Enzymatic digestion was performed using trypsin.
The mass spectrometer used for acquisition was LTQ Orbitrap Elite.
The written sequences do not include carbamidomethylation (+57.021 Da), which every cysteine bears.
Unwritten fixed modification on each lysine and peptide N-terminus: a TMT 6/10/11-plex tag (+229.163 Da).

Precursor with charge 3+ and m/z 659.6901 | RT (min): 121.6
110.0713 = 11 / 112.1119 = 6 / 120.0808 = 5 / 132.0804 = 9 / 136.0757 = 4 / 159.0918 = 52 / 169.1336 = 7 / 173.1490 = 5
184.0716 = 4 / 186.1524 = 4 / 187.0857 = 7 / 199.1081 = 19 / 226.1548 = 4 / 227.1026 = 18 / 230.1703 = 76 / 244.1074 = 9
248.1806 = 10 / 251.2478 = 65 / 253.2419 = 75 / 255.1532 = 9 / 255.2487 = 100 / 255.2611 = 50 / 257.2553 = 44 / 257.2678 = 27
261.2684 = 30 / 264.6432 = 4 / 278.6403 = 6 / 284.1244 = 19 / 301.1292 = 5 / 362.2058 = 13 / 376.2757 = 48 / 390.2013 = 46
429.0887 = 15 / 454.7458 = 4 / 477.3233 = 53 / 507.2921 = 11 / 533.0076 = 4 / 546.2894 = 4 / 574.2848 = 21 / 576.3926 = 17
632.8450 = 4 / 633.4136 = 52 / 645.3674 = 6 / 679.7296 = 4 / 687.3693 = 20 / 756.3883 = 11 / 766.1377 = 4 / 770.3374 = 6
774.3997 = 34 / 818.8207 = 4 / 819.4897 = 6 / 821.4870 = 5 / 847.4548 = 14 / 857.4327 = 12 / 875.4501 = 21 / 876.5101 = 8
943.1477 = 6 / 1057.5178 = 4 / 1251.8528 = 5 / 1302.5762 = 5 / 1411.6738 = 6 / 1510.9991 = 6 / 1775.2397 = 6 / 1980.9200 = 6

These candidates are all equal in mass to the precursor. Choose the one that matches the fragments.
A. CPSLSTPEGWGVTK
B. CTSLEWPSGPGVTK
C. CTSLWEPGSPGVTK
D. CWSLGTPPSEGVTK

A, CPSLSTPEGWGVTK. Match counts for b and y ions: 11 for A, 5 for B, 5 for C and 5 for D.

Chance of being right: 99%
Ions assigned: y1 = 376.2757, y2 = 477.3233, y3 = 576.3926, y4 = 633.4136, y5 = 819.4897, y6 = 876.5101, b1 = 390.2013, b3 = 574.2848, b4 = 687.3693, b5 = 774.3997, b6 = 875.4501, b5-H2O = 756.3883, b6-H2O = 857.4327, a1 = 362.2058, a3 = 546.2894, a6 = 847.4548, internal-PEG = 284.1244, internal-GWG = 301.1292, Imm-W = 159.0918, intact tag = 230.1703